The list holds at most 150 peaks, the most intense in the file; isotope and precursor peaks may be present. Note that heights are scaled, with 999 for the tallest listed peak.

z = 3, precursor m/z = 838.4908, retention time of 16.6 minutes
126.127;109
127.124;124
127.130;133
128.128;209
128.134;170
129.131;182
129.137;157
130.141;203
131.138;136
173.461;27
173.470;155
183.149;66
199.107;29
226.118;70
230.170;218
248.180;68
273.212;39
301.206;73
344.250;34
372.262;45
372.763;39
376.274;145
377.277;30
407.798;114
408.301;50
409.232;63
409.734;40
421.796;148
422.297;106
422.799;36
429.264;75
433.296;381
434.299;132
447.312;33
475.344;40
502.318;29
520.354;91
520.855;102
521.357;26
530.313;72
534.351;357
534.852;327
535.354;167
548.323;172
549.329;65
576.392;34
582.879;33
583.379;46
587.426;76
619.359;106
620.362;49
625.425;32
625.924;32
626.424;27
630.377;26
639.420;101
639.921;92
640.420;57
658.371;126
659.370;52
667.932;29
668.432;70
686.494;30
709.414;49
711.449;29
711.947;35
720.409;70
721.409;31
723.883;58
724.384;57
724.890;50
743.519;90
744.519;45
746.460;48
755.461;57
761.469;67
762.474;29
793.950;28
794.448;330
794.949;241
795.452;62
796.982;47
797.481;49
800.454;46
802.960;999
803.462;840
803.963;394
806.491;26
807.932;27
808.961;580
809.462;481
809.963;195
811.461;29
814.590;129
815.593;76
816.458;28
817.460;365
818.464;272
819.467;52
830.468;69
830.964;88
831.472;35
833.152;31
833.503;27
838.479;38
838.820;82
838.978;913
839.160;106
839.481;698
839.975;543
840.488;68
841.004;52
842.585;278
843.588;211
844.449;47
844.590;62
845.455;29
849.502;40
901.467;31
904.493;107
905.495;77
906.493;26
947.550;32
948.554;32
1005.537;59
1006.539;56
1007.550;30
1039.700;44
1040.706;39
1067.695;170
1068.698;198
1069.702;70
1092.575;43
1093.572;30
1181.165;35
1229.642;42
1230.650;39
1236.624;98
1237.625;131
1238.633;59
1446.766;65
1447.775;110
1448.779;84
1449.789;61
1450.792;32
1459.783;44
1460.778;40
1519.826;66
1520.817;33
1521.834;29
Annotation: y1 +K(+229.16) = 376.274; y2 +G = 433.296; y3 +N(+0.98) = 548.323; y4 +A = 619.359; y5 +T = 720.409; y6 +P = 817.460; y6²⁺ = 409.232; y7 +S = 904.493; y8 +T = 1005.537; y9 +S = 1092.575; y11 +GS = 1236.624; y13 +PI = 1446.766; y13²⁺ = 723.883; b1 +(+229.16)-K(+229.16) = 587.426; b2 +V = 686.494; b3 +G = 743.519; b3²⁺ = 372.262; b4 +V = 842.585; b4²⁺ = 421.796; b6 +PQ = 1067.695; b6²⁺ = 534.351; b7²⁺ +P = 582.879; b8²⁺ +I = 639.420; b9²⁺ +G = 667.932; b10²⁺ +S = 711.449; y3-H2O = 530.313; a4 = 814.590; a6 = 1039.700; tag ion = 230.170; reporter ion = 126.127; reporter ion = 127.124; reporter ion = 127.130; reporter ion = 128.128; reporter ion = 128.134; reporter ion = 129.131; reporter ion = 129.137; reporter ion = 130.141; reporter ion = 131.138; b3²⁺ 13C = 372.763; y1 13C = 377.277; y6²⁺ 13C = 409.734; b4²⁺ 13C = 422.297; b4²⁺ 13C2 = 422.799; y2 13C = 434.299; b6²⁺ 13C = 534.852; b6²⁺ 13C2 = 535.354; y3 13C = 549.329; b7²⁺ 13C = 583.379; y4 13C = 620.362; b8²⁺ 13C = 639.921; b8²⁺ 13C2 = 640.420; b10²⁺ 13C = 711.947; y5 13C = 721.409; y13²⁺ 13C = 724.384; y13²⁺ 13C2 = 724.890; b3 13C = 744.519; a4 13C = 815.593; y6 13C = 818.464; y6 13C2 = 819.467; b4 13C = 843.588; b4 13C2 = 844.590; y7 13C = 905.495; y7 13C2 = 906.493; y8 13C = 1006.539; y8 13C2 = 1007.550; a6 13C = 1040.706; b6 13C = 1068.698; b6 13C2 = 1069.702; y9 13C = 1093.572; y11 13C = 1237.625; y11 13C2 = 1238.633; y13 13C = 1447.775; y13 13C2 = 1448.779; y13 13C3 = 1449.789
Sequence: (+229.16)-K(+229.16)VGVPQPIGSSTSPTAN(+0.98)GK(+229.16) (prob. 99%)
Calculated monoisotopic mass: 2512.4469 Da; Mass error: +1.4 ppm; Intensity explained: 46%; Bonds covered: 17 of 18; Protein match: Protein phosphatase PP2A regulatory subunit B (CTHT_0010180, G0S0I9); Protein positions: 400-418; Organism: Chaetomium thermophilum; Order not fixed by the main ion series: P5-Q6

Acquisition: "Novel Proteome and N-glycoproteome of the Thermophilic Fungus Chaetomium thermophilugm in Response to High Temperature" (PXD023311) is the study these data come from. The sample analysed here came from Thermochaetoides thermophila. The sample: strain: CGMCC 3.17990; material: mycelium; medium: CCM medium; time: 3 days growth; temperature: 30, 50 and 55 °C mixed in one TMT set; fraction: 16. Digestion: trypsin. Note that the data were acquired on Q Exactive Plus with HCD fragmentation.